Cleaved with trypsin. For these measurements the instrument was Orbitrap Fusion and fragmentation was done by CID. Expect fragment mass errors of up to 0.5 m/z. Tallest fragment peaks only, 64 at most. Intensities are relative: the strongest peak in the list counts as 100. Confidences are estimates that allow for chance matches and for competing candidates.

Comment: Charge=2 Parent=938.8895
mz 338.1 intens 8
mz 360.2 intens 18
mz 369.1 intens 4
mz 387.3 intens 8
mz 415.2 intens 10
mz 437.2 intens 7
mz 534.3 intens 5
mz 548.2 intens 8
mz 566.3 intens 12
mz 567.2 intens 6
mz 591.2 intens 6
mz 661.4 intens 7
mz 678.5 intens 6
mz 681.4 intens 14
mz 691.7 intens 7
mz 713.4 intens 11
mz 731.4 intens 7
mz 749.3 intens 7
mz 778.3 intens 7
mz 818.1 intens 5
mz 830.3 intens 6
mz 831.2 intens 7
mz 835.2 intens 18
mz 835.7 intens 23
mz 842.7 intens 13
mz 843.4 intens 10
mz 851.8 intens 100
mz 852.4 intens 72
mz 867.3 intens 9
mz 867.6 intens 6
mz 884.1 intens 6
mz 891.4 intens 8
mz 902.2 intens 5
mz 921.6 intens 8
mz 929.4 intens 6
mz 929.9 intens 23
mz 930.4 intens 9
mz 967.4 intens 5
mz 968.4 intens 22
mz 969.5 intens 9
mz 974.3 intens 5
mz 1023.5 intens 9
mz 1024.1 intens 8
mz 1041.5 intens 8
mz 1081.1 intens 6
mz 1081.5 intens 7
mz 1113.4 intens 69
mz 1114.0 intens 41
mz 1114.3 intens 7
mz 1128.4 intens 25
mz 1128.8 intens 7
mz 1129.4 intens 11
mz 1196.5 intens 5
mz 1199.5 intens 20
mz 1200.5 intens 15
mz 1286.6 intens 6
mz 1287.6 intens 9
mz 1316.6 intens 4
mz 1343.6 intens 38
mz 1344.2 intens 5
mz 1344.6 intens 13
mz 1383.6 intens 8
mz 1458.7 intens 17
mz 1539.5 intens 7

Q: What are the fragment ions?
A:
851.8 → y14++
1343.6 → y11+
1128.4 → y8+
929.9 → precursor-H2O++
968.4 → y7+
1199.5 → y9+
1458.7 → y12+
1200.5 → y9+ isotope
681.4 → y5+
566.3 → y4+
969.5 → y7+ isotope
867.3 → y6+
891.4 → b9-H2O+
338.1 → y2+
1539.5 → b14+
731.4 → b8-H2O+
437.2 → y3+
749.3 → b8+
1286.6 → y10+
591.2 → b6+
567.2 → y4+ isotope
1196.5 → b11+
534.3 → b5+

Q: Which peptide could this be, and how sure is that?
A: SSPFDGSAC(cam)TWDEVYR
How sure: 99%
Could also be: none in contention

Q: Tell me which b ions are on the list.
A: b5, b6, b8, b11 and b14.

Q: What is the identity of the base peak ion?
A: You are looking at y14++ at m/z 851.8, which corresponds to the last 14 residues (PFDGSACTWDEVYR), charge 2+.

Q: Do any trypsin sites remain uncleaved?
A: No site was missed.

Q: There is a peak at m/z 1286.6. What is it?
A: That's y10+ at m/z 1286.6, in other words the last 10 residues (SACTWDEVYR), charge 1+.